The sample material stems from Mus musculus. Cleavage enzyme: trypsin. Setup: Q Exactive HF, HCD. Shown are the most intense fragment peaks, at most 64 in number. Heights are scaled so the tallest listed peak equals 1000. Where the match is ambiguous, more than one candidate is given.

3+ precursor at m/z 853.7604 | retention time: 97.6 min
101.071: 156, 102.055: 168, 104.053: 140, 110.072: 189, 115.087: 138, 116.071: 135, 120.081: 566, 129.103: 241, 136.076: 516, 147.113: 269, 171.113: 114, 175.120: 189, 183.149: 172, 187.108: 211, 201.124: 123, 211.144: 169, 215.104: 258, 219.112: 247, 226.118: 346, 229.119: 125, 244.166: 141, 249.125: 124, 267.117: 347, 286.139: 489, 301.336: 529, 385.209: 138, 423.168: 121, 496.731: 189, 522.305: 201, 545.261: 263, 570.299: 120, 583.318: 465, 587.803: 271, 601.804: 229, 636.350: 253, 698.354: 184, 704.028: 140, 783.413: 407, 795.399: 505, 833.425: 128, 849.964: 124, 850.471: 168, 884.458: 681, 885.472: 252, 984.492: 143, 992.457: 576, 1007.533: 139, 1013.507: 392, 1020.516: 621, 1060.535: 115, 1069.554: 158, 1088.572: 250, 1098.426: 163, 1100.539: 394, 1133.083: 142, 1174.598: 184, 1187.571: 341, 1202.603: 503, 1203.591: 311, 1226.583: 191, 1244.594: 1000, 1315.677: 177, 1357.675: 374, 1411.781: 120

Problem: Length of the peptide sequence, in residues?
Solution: Length: 22 residues.

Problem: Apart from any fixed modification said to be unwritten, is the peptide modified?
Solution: No, none.

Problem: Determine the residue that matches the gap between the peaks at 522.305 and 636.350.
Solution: The distance between the peaks is 114.045, which fits the residue mass of asparagine (N), 114.043.

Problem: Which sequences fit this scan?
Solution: YMQAVRQDPLLGSSETFNSFLR [0.99]

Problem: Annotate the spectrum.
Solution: 101.071 = Imm-Q, 102.055 = Imm-E, 104.053 = Imm-M, 120.081 = Imm-F, 136.076 = Imm-Y, 171.113 = int AV, 175.120 = y1, 183.149 = int PL-CO, 211.144 = int PL, 249.125 = int TF, 267.117 = a2, 423.168 = b3, 496.731 = b8++, 522.305 = y4, 545.261 = b9++, 601.804 = b10++, 636.350 = y5, 783.413 = y6, 884.458 = y7, 992.457 = b8, 1013.507 = y8, 1060.535 = y19-NH3++, 1100.539 = y9, 1133.083 = y20++, 1174.598 = a10, 1187.571 = y10, 1202.603 = b10, 1226.583 = y11-H2O, 1244.594 = y11, 1315.677 = b11, 1357.675 = y12

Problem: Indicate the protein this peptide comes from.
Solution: Sorting nexin-17 (Snx17, Q8BVL3), residues 82 to 103.

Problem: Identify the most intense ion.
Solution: What appears at m/z 1244.594 is y11, namely the last 11 residues (GSSETFNSFLR), charge 1+.

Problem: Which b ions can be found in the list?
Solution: b3, b8, b9, b10 and b11.

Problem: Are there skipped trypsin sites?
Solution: 1 skipped, after R6.